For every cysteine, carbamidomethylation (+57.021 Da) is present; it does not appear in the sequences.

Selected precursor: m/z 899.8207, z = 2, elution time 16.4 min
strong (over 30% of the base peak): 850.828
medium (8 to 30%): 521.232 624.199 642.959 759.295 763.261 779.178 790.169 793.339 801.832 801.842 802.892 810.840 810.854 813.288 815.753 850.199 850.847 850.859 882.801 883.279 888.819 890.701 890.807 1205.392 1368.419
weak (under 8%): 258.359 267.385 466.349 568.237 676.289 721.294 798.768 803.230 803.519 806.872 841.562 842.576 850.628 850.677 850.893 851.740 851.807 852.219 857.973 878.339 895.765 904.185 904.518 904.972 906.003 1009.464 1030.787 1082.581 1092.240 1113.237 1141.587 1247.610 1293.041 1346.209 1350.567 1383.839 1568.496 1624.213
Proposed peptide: NS[+79.9663]S[+79.9663]PEDRYEEQER
Match confidence: 85%
Other contenders: n/a
Mods: phosphorylation on S2 and phosphorylation on S3; Mass error: +1.3 ppm; Backbone bonds with an ion: 3 of 12; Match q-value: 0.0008; Protein: Pre-mRNA-splicing factor CWC22 homolog (CWC22, Q9HCG8); Order taken from the database: N1-S2, P4-D6, R7-R13
Matched peaks: 1009.464: y7, 1350.567: y10, 759.295: y11^2+, 790.169: b6, 850.828: prec-H3PO4^2+, 890.807: prec-H2O^2+

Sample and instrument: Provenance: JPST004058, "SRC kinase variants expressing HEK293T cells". The biological material was derived from Homo sapiens. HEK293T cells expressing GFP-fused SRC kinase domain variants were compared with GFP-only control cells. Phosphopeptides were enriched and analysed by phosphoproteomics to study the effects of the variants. Experimental condition: strain: HEK293T; material: cell lysate; extract: TiO2 phosphopeptide enrichment. The digesting enzyme was trypsin.